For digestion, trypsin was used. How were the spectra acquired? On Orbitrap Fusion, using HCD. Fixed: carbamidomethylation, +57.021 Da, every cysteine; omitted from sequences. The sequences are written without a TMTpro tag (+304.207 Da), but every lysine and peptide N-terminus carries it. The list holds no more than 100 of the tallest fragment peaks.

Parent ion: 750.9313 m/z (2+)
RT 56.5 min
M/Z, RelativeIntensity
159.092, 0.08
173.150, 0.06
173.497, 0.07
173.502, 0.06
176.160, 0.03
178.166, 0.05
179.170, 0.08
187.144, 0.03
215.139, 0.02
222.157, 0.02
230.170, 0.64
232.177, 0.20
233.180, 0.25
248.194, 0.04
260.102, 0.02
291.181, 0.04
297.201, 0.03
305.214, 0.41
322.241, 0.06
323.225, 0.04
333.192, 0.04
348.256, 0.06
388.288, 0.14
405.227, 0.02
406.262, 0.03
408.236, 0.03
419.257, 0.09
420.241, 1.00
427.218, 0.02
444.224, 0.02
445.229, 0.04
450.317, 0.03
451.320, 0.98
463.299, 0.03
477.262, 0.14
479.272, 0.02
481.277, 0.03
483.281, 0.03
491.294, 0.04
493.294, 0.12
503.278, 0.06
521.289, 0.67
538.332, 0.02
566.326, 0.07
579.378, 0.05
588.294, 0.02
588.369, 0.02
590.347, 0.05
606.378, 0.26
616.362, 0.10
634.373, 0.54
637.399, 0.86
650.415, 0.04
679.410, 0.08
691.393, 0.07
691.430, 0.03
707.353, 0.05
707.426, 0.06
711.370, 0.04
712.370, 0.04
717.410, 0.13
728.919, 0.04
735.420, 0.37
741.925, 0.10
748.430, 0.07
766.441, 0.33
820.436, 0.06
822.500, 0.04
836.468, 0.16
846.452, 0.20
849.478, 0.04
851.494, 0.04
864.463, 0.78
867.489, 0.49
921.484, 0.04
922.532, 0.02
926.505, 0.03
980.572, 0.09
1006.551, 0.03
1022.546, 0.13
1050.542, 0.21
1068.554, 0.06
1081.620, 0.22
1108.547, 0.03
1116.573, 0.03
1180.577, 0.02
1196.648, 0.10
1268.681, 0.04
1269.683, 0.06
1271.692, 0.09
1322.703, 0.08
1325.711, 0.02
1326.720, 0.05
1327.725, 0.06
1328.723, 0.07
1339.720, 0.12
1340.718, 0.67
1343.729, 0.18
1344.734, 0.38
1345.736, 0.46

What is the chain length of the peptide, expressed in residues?
7 residues.

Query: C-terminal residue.
Lysine, symbol K.

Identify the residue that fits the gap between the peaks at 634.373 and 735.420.
The gap comes to 101.047. The residue that fits is threonine (T), residue mass 101.048.

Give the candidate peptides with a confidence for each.
DTITEWK
Match probability: 0.90
Runners-up: DTLTEWK (prob. 0.10)
These differ only by I and L, which have the same mass.

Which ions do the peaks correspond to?
immonium W at 159.092, internal-TI-CO at 187.144, internal-TI at 215.139, intact tag at 305.214, b1 at 420.241, internal-TITE at 445.229, y1 at 451.320, a2 at 493.294, b2-H2O at 503.278, b2 at 521.289, a3 at 606.378, b3-H2O at 616.362, b3 at 634.373, y2 at 637.399, a4 at 707.426, b4-H2O at 717.410, b4 at 735.420, precursor-H2O++ at 741.925, y3-H2O at 748.430, y3 at 766.441, a5 at 836.468, b5-H2O at 846.452, y4-H2O at 849.478, b5 at 864.463, y4 at 867.489, y5 at 980.572, a6 at 1022.546, b6 at 1050.542, y6 at 1081.620

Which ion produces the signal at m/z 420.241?
m/z 420.241 is due to b1, that is, the first residue (D), charge 1+.

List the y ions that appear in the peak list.
y1, y2, y3, y4, y5 and y6.

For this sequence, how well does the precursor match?
Computed m/z 750.9313, giving 0.0 ppm error.